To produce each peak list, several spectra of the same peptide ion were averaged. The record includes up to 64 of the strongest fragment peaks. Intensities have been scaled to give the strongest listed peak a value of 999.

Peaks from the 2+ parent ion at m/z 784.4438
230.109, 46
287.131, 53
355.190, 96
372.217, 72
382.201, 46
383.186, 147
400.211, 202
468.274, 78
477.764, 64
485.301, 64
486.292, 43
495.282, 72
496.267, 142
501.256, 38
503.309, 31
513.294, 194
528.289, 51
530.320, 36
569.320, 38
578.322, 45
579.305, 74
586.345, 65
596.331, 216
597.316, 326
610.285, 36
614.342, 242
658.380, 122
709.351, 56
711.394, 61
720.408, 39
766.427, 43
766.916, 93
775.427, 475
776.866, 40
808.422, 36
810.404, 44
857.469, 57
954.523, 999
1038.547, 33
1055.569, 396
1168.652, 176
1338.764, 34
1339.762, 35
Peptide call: QTGLLTPAQGAANVVK - 99%
Modifications: none
Share of listed intensity explained: 85%
Backbone bonds with an ion: 9 of 15
Stretches of unproven order: A8-Q9, G10-A11, A12-K16
Interpreted peaks: [(530.320, "y5"), (658.380, "y7"), (857.469, "y9"), (954.523, "y10"), (477.764, "y10 2+"), (1055.569, "y11"), (528.289, "y11 2+"), (1168.652, "y12"), (1338.764, "y14"), (720.408, "y15 2+"), (230.109, "b2"), (287.131, "b3"), (400.211, "b4"), (513.294, "b5"), (614.342, "b6"), (711.394, "b7"), (1038.547, "b11"), (382.201, "b4-H2O"), (383.186, "b4-NH3"), (495.282, "b5-H2O"), (496.267, "b5-NH3"), (596.331, "b6-H2O"), (597.316, "b6-NH3"), (372.217, "a4"), (485.301, "a5"), (586.345, "a6"), (775.427, "p-H2O 2+"), (1339.762, "y14 isotope")]

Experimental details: Biological source: Zea mays. The technique used to fragment the peptides was CID.